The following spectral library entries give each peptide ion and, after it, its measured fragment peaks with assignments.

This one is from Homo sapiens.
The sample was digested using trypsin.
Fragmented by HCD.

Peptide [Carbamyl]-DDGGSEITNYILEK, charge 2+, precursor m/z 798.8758
102.055	116	Imm-E
102.063	81	?
106.367	80	?
118.286	89	?
120.081	202	?
129.103	226	y1-H2O
130.034	97	?
131.046	183	a1
136.076	160	Imm-Y
142.658	94	?
143.563	82	?
147.113	575	y1
159.041	512	b1
161.270	119	?
161.839	97	?
166.720	155	?
183.152	100	?
185.877	98	?
196.909	127	?
199.072	235	?
201.125	147	?
209.408	101	?
215.140	140	internal IT
216.098	185	internal TN
217.135	159	?
231.063	138	?
231.235	77	?
233.859	88	?
242.147	89	?
242.188	115	?
243.132	112	?
256.095	123	?
258.146	325	y2-H2O
274.068	593	b2
276.157	313	y2
278.115	119	internal NY
294.425	92	?
299.100	423	?
303.501	115	?
308.749	94	?
310.586	95	?
313.079	229	b3-H2O
316.143	101	?
316.520	104	?
326.196	104	?
329.182	175	internal ITN
329.564	92	?
331.090	565	b3
348.646	89	?
359.196	99	?
370.097	148	b4-H2O
374.172	176	?
379.163	411	internal TNY
383.211	92	?
388.112	507	b4
389.241	950	y3
391.199	163	internal NYI
428.142	148	?
428.370	94	?
442.305	124	?
457.132	179	b5-H2O
475.139	128	b5
475.282	181	?
477.021	93	?
481.198	107	?
484.321	111	?
487.140	83	?
492.247	301	internal ITNY
502.326	445	y4
519.167	90	?
541.372	106	?
586.176	216	b6-H2O
593.924	91	?
665.391	374	y5
679.873	94	?
698.661	96	?
718.399	98	?
735.505	100	?
741.634	87	?
756.392	194	?
768.868	114	?
779.434	236	y6
818.497	103	?
851.624	95	?
880.484	999	y7
991.169	88	?
993.567	550	y8
1055.376	96	?
1122.604	310	y9
1204.115	99	?
1206.941	94	?
1209.635	189	y10
1220.329	97	?
1254.162	95	?
1284.670	169	?
1294.124	88	?
1304.767	95	?
1330.798	90	?
Estimated confidence: 0.99

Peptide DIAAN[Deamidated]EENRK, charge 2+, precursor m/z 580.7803
102.055	17	Imm-E
109.873	12	?
123.664	14	?
127.175	15	?
129.102	51	y1-H2O
129.515	12	?
130.086	14	y1-NH3
130.679	13	?
138.385	13	?
143.082	35	internal AA
147.114	26	y1
150.219	13	?
156.103	15	?
157.311	12	?
169.960	14	?
175.824	16	?
176.062	16	?
177.257	12	?
190.111	12	?
201.123	999	a2
206.316	15	?
216.098	13	?
229.118	492	b2
231.096	13	?
247.786	14	?
258.109	31	internal AAN[Deamidated]
262.325	14	?
300.155	233	b3
303.187	15	?
338.179	27	y5 2+
354.961	13	?
369.612	17	?
371.197	15	b4
395.201	35	?
395.692	52	y6 2+
396.317	16	?
417.260	36	y3
430.719	28	?
431.202	73	y7 2+
431.710	16	?
466.234	56	?
466.724	283	y8 2+
484.325	15	?
521.292	22	?
522.781	23	?
523.279	43	?
528.269	22	?
528.770	24	?
532.116	14	?
546.296	63	y4
571.303	25	?
571.796	29	?
584.440	13	?
648.640	17	?
649.187	14	?
662.290	30	?
664.330	22	?
665.123	15	?
675.341	111	y5
676.357	24	?
773.366	23	?
789.409	47	?
790.369	258	y6
804.372	31	?
860.452	45	?
861.404	295	y7
915.457	27	?
931.458	97	?
932.293	41	?
932.441	518	y8
951.286	16	?
Estimated confidence: 0.99